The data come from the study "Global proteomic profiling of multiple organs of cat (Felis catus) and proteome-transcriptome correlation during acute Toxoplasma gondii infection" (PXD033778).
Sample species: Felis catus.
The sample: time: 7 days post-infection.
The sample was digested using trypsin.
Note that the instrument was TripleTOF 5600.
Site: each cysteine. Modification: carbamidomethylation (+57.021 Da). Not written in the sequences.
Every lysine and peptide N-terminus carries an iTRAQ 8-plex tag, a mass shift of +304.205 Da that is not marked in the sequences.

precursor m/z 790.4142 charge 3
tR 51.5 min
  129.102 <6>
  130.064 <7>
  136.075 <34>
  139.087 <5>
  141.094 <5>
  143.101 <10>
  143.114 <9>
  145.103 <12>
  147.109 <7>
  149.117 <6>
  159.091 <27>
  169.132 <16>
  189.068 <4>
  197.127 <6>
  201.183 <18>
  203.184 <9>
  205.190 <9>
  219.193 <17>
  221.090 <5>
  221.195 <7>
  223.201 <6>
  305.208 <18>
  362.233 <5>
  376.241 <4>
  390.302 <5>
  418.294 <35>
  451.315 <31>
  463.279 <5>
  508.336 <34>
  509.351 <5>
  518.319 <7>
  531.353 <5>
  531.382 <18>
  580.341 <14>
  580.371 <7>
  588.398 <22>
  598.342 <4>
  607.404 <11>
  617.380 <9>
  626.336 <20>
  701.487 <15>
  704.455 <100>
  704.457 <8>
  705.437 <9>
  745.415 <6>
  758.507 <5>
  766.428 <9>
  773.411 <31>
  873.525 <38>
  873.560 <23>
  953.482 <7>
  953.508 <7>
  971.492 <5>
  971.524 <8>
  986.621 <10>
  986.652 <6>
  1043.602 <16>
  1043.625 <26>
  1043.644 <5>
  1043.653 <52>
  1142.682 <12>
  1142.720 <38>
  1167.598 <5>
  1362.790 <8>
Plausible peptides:
- GTYFPTWEGLFWEK, probability 99%
Molecular formula: C102[13C]14H161N23[15N]2O28
Backbone bonds with an ion: 8 of 13
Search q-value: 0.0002
Protein: MPN domain-containing protein (PRPF8, A0ABI8AJX8)
Location: 1527-1540
Residues the ladder does not order: P5-T6, W7-F11
Identified fragments:
451.315 → y1+
580.371 → y2+
766.428 → y3+
362.233 → b1+
463.279 → b2+
626.336 → b3+
773.411 → b4+
971.524 → b6+
953.508 → b6-H2O+
598.342 → a3+
745.415 → a4+
136.075 → immonium Y
159.091 → immonium W
305.208 → intact tag